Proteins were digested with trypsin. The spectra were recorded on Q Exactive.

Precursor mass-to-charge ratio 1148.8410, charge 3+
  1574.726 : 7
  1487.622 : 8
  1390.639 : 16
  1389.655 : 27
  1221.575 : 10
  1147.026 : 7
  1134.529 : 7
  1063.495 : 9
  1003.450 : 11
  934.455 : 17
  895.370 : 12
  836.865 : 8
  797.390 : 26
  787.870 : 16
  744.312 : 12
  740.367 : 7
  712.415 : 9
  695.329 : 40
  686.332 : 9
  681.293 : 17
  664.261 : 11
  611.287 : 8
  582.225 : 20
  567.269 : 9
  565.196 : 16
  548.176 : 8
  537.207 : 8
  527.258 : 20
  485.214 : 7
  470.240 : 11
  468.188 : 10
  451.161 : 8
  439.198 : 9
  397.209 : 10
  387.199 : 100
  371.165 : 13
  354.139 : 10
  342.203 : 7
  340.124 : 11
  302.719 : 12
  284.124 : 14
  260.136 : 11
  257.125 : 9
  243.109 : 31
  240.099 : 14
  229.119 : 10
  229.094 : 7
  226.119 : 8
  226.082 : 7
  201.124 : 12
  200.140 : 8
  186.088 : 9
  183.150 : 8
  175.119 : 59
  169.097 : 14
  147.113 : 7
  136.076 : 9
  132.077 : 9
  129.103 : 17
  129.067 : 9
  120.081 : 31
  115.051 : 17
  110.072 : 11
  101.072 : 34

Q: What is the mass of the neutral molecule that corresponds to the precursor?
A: Applying (m/z − 1.00728) × 3 yields 3443.501 Da.

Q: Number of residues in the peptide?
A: The peptide has 34 residues.

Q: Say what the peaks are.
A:
101.07	imm Q
110.07	imm H
115.05	b2
120.08	imm F
129.07	int(GA)
169.10	int(AP)
175.12	y1
186.09	int(GQ)
201.12	int(VE-CO)
226.08	b3-NH3
226.12	int(GAP)
229.09	int(NN)
229.12	int(VE)
243.11	b3
257.13	int(QQ)
342.20	int(LLD)
354.14	b4-NH3
371.17	b4
387.20	y3
468.19	b5-NH3
470.24	y4-H3PO4
485.21	b5
527.26	y5-H3PO4
582.23	b6-NH3
611.29	y13-H3PO4^2
681.29	b7-NH3
695.33	y15-H3PO4^2
740.37	y8-H3PO4
744.31	y15^2
787.87	y18-H3PO4^2
797.39	y9-H3PO4
836.87	y18^2
895.37	y9
934.46	y10-H3PO4
1063.50	y11-H3PO4
1134.53	y12-H3PO4
1147.03	y24-H3PO4^2
1221.58	y13-H3PO4
1389.66	y15-H3PO4
1487.62	y15
1574.73	y18-H3PO4

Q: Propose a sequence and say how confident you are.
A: GGQQNNVENLLDIDFDGGAPASAEHGGGVGT[+79.9663]PDR (0.99)

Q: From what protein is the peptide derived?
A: AP complex subunit beta (NCU09721, Q7S2Q5), residues 620 to 653.

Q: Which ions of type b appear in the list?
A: b2, b3, b4 and b5.